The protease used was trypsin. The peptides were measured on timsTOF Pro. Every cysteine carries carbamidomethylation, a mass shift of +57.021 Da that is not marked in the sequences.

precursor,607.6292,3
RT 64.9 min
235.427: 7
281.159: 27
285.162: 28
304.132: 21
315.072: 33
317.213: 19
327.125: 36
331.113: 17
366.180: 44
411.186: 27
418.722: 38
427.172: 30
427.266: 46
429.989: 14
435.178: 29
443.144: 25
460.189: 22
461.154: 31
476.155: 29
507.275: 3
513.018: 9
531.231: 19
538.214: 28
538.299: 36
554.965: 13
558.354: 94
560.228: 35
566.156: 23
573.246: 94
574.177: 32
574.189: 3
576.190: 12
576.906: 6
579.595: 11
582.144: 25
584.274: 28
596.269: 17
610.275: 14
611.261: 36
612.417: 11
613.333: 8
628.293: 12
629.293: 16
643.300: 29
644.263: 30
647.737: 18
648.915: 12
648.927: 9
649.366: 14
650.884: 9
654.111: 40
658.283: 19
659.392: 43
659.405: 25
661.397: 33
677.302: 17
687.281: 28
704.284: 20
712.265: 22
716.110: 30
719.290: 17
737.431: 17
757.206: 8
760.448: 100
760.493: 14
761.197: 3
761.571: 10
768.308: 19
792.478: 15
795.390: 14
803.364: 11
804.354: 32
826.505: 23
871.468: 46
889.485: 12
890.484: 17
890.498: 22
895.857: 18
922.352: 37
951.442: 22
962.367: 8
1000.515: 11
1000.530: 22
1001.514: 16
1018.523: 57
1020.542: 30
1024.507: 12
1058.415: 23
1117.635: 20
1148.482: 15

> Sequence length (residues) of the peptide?
Its length is 16 residues.

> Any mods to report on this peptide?
No, none.

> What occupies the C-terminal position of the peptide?
That is lysine (K).

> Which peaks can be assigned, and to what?
317.213 = y3 +GLK | 558.354 = y5 +LQ | 659.405 = y6 +T | 760.448 = y7 +T | 889.485 = y8 +E | 1018.523 = y9 +E | 573.246 = b5 | 704.284 = b6 +M | 803.364 = b7 +V | 871.468 = y8-H2O | 1000.530 = y9-H2O | 1001.514 = y9-NH3 | 427.172 = b4-NH3

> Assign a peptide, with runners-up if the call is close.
{"NDTLEMVEETTLQGLK": "firm, 99%"}

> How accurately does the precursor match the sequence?
With a calculated m/z of 607.6364, the error comes to -11.8 ppm.

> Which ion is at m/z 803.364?
m/z 803.364 is b7: the first 7 residues (NDTLEMV), charge 1+.

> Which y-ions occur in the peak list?
y3, y5, y6, y7, y8 and y9.